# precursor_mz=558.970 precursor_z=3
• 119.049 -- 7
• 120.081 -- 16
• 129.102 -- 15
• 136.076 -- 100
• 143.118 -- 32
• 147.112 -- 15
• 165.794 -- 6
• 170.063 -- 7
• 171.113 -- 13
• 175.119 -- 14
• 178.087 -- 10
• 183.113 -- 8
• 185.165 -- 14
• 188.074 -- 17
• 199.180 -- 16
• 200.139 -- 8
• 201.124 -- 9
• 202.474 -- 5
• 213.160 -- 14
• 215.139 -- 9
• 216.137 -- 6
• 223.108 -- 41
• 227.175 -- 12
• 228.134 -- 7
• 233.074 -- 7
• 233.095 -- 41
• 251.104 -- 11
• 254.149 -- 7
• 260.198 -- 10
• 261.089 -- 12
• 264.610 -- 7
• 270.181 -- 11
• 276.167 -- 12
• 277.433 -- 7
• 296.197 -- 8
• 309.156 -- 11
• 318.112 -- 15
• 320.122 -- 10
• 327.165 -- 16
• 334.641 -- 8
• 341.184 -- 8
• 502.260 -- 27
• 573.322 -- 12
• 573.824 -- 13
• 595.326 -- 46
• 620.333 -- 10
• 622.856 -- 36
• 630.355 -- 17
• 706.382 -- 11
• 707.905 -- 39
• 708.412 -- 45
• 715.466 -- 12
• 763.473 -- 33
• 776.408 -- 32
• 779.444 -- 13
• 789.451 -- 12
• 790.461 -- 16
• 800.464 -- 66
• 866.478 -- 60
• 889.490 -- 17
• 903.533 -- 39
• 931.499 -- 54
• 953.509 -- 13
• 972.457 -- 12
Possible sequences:
1. MEGIVTIMGLKPETR | 99%
Molecular formula: C72H127N19O22S2
Identified fragments: {"175.119": "y1", "233.095": "a2", "261.089": "b2", "270.181": "internal GIV", "276.167": "y2", "318.112": "b3", "502.260": "y4", "573.322": "y10²⁺", "573.824": "y10²⁺ M+1", "622.856": "y11²⁺", "630.355": "y5", "707.905": "y13²⁺", "708.412": "y13²⁺ M+1", "800.464": "y7", "931.499": "y8"}

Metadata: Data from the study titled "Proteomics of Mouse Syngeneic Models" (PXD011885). The biological source of the sample is Mus musculus. Experimental condition: strain: MC38; tumor type: colorectal cancer; extract: membrane-enriched fraction. Protease used: trypsin. Instrument: Q Exactive, HCD.